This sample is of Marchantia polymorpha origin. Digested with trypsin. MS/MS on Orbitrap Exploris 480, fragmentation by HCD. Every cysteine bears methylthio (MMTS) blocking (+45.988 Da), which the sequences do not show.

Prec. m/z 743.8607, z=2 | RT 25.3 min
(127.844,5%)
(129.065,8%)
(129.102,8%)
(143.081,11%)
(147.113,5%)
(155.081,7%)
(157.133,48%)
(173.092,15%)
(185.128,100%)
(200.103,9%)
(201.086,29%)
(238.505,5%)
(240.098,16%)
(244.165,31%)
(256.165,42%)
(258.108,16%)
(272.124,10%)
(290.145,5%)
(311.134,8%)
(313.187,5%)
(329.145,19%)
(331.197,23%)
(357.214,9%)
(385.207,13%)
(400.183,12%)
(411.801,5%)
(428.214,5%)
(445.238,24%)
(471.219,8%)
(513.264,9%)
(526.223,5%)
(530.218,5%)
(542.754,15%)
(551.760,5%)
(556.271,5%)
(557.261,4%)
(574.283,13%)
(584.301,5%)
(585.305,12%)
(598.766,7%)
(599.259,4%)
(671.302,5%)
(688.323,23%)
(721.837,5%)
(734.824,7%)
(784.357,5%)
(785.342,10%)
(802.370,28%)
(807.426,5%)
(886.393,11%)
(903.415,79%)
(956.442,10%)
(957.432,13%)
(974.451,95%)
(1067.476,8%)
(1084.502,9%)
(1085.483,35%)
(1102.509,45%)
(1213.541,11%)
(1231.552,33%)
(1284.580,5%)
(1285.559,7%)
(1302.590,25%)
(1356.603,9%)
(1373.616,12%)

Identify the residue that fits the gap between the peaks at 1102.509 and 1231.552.
The two peaks differ by 129.043; this matches glutamate (E), residue mass 129.043.

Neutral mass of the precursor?
It comes to 1485.707 Da, via (m/z − 1.00728) × 2.

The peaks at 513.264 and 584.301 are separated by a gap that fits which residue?
Observed difference: 71.037. Matching residue: alanine (A). Residue mass: 71.037.

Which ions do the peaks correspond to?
{"y1-H2O": 129.102, "AA internal": 143.081, "y1": 147.113, "AT-H2O internal": 155.081, "a2": 157.133, "AT internal": 173.092, "b2": 185.128, "QA internal": 200.103, "AE internal": 201.086, "EQ-H2O internal": 240.098, "y2": 244.165, "b3": 256.165, "EQ internal": 258.108, "AAE internal": 272.124, "AEQ-H2O internal": 311.134, "y3-H2O": 313.187, "AEQ internal": 329.145, "y3": 331.197, "a4": 357.214, "b4": 385.207, "AAEQ internal": 400.183, "y4-NH3": 428.214, "y4": 445.238, "b5": 513.264, "y10-H2O^2": 542.754, "y10^2": 551.760, "y5-H2O": 556.271, "y5-NH3": 557.261, "y5": 574.283, "b6": 584.301, "y6-NH3": 671.302, "y6": 688.323, "y7-H2O": 784.357, "y7-NH3": 785.342, "y7": 802.370, "y8-NH3": 886.393, "y8": 903.415, "y9-H2O": 956.442, "y9-NH3": 957.432, "y9": 974.451, "y10-H2O": 1084.502, "y10-NH3": 1085.483, "y10": 1102.509, "y11-H2O": 1213.541, "y11": 1231.552, "y12-H2O": 1284.580, "y12-NH3": 1285.559, "y12": 1302.590, "y13-NH3": 1356.603, "y13": 1373.616}

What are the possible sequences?
IAAEQATNNENSPK 99%

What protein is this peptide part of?
Origin recognition complex subunit 1 (AXG93_4689s1570, A0A176WKH3), residues 243 to 256 (shared; other genes: 1).

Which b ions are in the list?
b2, b3, b4, b5 and b6.